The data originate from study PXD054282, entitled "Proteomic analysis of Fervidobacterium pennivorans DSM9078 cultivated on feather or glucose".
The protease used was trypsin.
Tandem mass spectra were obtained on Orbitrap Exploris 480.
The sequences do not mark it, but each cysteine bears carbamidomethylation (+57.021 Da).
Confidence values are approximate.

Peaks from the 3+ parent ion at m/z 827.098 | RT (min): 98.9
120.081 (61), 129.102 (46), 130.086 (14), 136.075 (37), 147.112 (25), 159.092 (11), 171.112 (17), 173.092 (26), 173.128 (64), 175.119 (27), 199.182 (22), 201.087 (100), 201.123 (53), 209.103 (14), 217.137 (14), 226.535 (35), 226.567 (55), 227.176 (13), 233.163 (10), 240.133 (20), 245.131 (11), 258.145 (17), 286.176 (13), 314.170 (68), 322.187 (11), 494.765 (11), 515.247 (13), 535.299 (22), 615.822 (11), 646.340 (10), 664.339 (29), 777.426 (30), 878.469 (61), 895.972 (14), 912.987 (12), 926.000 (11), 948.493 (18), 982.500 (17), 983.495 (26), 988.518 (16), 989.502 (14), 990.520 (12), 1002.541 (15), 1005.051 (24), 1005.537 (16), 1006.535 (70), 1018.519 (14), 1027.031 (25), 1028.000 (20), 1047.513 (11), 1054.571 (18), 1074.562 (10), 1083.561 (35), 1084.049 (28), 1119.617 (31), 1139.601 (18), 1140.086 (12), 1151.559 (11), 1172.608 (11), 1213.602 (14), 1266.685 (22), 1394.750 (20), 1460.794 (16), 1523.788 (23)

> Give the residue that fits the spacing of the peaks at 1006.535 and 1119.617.
For a gap of 113.082, the match is leucine or isoleucine (L/I), with residue mass 113.084.

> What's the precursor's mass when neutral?
Subtract 1.00728 from the m/z and multiply the result by 3: 2478.272 Da.

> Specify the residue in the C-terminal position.
Arginine (R)

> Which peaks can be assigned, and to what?
- y1, 175.119
- y4, 535.299
- y5, 664.339
- y6, 777.426
- y7, 878.469
- y8, 1006.535
- y9, 1119.617
- y10, 1266.685
- y11, 1394.750
- y12, 1523.788
- y15++, 926.000
- y16++, 983.495
- y17++, 1027.031
- y18++, 1083.561
- y19++, 1140.086
- b2, 201.087
- b3, 314.170
- b11, 1213.602
- y5-H2O, 646.340
- y8-H2O, 988.518
- y8-NH3, 989.502
- y8-H2O++, 494.765
- y17-NH3++, 1018.519
- y18-H2O++, 1074.562
- a2, 173.092
- a3, 286.176
- IS-CO internal, 173.128
- II-CO internal, 199.182
- IS internal, 201.123
- II internal, 227.176
- KE-H2O internal, 240.133
- KE internal, 258.145
- Imm-F, 120.081

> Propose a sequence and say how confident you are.
AEIISDAQKEQFLQTLENFVR
Confidence: almost certain, 99%
Close rivals: none

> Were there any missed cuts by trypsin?
Cleavage did not occur after K9; the total is 1.